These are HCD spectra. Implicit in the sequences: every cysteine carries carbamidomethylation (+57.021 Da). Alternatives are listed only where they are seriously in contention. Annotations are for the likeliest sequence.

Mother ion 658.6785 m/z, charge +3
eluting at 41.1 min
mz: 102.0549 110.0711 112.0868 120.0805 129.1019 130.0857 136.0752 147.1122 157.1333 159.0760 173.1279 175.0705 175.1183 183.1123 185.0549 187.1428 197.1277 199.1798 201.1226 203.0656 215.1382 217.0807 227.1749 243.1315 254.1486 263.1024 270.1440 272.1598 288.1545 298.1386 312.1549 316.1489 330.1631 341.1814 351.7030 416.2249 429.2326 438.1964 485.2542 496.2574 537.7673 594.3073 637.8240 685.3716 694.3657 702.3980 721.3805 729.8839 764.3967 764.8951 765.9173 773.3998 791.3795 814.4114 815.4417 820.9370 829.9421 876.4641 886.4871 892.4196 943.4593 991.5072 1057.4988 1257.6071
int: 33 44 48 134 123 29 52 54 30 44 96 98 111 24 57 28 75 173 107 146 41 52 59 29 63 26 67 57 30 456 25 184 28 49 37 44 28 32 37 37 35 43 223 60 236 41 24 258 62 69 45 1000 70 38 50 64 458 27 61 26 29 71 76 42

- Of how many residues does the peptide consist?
  It has 18 residues.

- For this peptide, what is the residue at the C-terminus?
  R, that is, arginine.

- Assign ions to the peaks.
  175.1183 y1, 702.3980 y6, 351.7030 y6²⁺, 416.2249 y7²⁺, 537.7673 y9²⁺, 594.3073 y10²⁺, 637.8240 y11²⁺, 694.3657 y12²⁺, 729.8839 y13²⁺, 773.3998 y14²⁺, 829.9421 y15²⁺, 886.4871 y16²⁺, 203.0656 b2, 316.1489 b3, 429.2326 b4, 485.2542 y4-NH3, 243.1315 y4-NH3²⁺, 685.3716 y6-NH3, 814.4114 y7-NH3, 943.4593 y8-NH3, 1057.4988 y9-NH3, 1257.6071 y11-NH3, 764.3967 y14-H2O²⁺, 820.9370 y15-H2O²⁺, 185.0549 b2-H2O, 298.1386 b3-H2O, 175.0705 a2, 288.1545 a3, 159.0760 internal SA, 173.1279 internal SL-CO, 183.1123 internal SL-H2O, 199.1798 internal LL-CO, 201.1226 internal SL, 217.0807 internal ES, 227.1749 internal LL, 254.1486 internal LSA-H2O, 272.1598 internal LSA, 312.1549 internal ESL-H2O, 330.1631 internal ESL, 102.0549 imm E, 112.0868 imm R-NH3, 764.8951 y14-H2O²⁺ M+1

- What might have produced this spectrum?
  #1 DSLLSALSLNEESLGNRR (0.99)